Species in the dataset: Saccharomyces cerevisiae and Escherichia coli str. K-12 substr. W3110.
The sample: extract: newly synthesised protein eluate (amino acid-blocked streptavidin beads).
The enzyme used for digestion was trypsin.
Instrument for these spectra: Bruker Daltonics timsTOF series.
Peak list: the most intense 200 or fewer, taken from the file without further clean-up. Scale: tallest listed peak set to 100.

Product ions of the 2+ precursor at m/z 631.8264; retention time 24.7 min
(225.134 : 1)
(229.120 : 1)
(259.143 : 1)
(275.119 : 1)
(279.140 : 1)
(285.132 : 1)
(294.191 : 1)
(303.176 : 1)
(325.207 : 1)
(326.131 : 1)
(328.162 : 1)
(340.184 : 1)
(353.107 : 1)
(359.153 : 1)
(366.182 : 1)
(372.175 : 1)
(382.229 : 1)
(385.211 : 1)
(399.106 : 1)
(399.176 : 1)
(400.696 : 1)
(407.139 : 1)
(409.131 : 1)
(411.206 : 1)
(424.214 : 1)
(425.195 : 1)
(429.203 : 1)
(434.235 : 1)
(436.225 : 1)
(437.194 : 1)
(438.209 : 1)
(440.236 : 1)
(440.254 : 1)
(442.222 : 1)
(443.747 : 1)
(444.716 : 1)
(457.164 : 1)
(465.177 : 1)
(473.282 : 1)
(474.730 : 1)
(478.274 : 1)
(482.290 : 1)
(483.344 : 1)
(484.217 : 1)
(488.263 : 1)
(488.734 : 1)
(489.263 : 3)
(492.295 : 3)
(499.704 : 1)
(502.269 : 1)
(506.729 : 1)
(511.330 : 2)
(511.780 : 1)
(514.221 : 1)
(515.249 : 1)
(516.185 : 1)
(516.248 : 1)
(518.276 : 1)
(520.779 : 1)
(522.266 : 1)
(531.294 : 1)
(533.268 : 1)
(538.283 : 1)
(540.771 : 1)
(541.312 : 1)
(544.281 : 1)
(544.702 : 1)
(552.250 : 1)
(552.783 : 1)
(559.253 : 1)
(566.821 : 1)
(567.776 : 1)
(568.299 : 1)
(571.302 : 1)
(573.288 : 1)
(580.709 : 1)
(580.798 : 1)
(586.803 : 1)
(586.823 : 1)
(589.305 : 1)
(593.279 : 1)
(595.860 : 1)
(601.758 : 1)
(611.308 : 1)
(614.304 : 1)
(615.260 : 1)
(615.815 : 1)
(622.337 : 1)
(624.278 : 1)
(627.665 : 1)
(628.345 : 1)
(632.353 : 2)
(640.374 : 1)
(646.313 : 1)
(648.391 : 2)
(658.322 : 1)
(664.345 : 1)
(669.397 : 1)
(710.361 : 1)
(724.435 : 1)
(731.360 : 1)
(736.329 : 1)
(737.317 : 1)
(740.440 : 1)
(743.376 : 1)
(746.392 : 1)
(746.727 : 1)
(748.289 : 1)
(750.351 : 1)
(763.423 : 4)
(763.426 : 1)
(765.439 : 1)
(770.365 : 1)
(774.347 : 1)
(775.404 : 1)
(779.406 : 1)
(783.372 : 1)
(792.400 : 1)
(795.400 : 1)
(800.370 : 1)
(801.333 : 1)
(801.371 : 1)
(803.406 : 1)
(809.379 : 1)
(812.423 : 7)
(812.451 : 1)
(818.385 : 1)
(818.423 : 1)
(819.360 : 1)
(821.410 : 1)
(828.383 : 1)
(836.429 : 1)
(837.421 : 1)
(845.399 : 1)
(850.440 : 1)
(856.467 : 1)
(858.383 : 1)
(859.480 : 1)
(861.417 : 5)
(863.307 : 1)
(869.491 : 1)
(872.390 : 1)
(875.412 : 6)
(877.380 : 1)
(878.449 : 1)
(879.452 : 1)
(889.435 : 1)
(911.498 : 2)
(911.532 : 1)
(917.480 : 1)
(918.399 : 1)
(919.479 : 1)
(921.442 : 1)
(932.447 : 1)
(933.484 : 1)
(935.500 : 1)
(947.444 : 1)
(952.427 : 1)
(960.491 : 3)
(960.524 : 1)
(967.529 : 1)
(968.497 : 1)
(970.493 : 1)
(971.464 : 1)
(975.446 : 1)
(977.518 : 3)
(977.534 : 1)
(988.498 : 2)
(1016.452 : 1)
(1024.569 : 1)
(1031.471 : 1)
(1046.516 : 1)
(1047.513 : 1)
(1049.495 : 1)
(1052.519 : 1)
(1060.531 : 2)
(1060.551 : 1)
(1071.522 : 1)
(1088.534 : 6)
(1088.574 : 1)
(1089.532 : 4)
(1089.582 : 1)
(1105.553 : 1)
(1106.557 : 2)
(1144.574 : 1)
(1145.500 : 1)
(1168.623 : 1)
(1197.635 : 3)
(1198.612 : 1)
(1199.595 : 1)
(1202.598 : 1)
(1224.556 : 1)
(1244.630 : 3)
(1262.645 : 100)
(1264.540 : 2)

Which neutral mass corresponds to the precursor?
The expression (m/z − 1.00728) × 2 evaluates to 1261.638 Da.

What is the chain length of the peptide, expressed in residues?
11 residues in total.

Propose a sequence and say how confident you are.
1) GVEVDDRGFIR (confidence 99%)

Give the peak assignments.
385.211 b4; 489.263 y8++; 492.295 y4; 615.260 b6; 648.391 y5; 746.392 y6-NH3; 763.423 y6; 828.383 b8; 861.417 y7-NH3; 878.449 y7; 879.452 y7 13C; 960.491 y8-NH3; 975.446 b9; 977.518 y8; 1071.522 b10-NH3; 1088.534 b10; 1089.532 b10 13C; 1106.557 y9; 1262.645 precursor